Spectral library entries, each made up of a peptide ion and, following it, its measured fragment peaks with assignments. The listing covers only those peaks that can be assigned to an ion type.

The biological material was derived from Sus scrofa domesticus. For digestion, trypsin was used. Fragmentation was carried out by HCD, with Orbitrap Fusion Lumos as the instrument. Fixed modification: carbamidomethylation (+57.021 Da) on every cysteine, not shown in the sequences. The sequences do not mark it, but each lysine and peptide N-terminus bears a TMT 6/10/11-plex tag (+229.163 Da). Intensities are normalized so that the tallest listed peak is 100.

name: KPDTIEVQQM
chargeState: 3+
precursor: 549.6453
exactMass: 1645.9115
x: [150.058, 213.087, 230.170, 260.106, 261.090, 278.115, 294.217, 400.258, 450.781, 507.323, 559.433, 571.845, 587.428, 621.379, 685.408, 799.508, 900.556, 1142.680]
ab: [9, 8, 59, 17, 14, 3, 4, 64, 46, 38, 3, 100, 14, 9, 4, 5, 5, 10]
assignment: ["y1", "int. PD", "tag ion", "y2-H2O", "y2-NH3", "y2", "b1++", "b3++", "b4++", "b5++", "a1", "b6++", "b1", "b7++", "b8++", "b3", "b4", "b6"]
Probability correct: 99%

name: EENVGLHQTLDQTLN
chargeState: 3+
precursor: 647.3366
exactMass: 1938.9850
x: [110.071, 133.061, 212.103, 229.118, 230.113, 230.170, 246.145, 266.125, 331.218, 359.213, 488.256, 504.769, 568.799, 602.299, 610.317, 619.323, 666.859, 673.372, 701.367, 724.372, 724.865, 733.378, 758.388, 843.477, 871.472, 980.535, 1008.531]
ab: [46, 24, 8, 6, 5, 83, 6, 13, 5, 8, 8, 47, 51, 30, 35, 31, 6, 10, 17, 8, 10, 30, 74, 30, 100, 9, 18]
assignment: ["immonium H", "y1", "int. QT-H2O", "y2-NH3", "int. QT", "tag ion", "y2", "int. HQ", "a1", "b1", "b2", "b7++", "b8++", "b3", "b9-H2O++", "b9++", "b10-H2O++", "a4", "b4", "b11-H2O++", "b11-NH3++", "b11++", "b5", "a6", "b6", "a7", "b7"]
Probability correct: 99%

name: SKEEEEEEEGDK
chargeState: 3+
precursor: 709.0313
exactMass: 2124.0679
x: [230.170, 317.202, 337.733, 376.275, 402.255, 466.776, 491.302, 531.297, 548.324, 595.819, 659.355, 660.340, 677.367, 703.025, 724.861, 788.397, 789.383, 806.409, 817.892, 866.402, 875.406, 917.440, 932.545, 935.451, 1033.589, 1061.587, 1064.494, 1162.634, 1190.627, 1193.534, 1319.670, 1322.582, 1448.716]
ab: [100, 7, 6, 74, 13, 18, 5, 26, 44, 31, 6, 30, 27, 13, 26, 8, 14, 19, 5, 5, 15, 5, 6, 15, 6, 7, 9, 5, 7, 7, 6, 4, 4]
assignment: ["tag ion", "b1", "b2++", "y1", "b3++", "b4++", "y2", "b5++", "y3", "b6++", "y4-H2O", "b7++", "y4", "p-H2O+++", "b8++", "y5-H2O", "b9++", "y5", "b10++", "b11-H2O++", "b11++", "y6-H2O", "b4", "y6", "a5", "b5", "y7", "a6", "b6", "y8", "b7", "y9", "b8"]
Probability correct: 99%